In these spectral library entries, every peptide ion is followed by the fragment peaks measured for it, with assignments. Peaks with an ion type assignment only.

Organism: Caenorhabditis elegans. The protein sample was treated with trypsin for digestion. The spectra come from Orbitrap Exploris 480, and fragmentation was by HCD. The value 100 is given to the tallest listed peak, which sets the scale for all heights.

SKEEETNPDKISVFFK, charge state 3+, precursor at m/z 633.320
120.080	25	immonium F
129.102	100	y(1)-H2O
130.086	11	y(1)-NH3
147.112	19	y(1)
198.122	4	b(2)-H2O
213.085	7	PD internal
216.133	20	b(2)
294.178	14	y(2)
345.175	6	b(3)
441.248	10	y(3)
540.804	8	y(9)(2+)
627.640	14	parent-NH3(3+)
648.345	4	y(11)(2+)
712.863	6	y(12)(2+)
740.427	9	y(6)
768.392	5	y(13)-H2O(2+)
777.393	15	y(13)(2+)
800.343	4	b(7)-H2O
818.352	7	b(7)
832.913	8	y(14)-H2O(2+)
833.400	8	y(14)-NH3(2+)
841.913	38	y(14)(2+)
868.528	8	y(7)
1030.428	4	b(9)
1080.602	17	y(9)
Match probability: 99%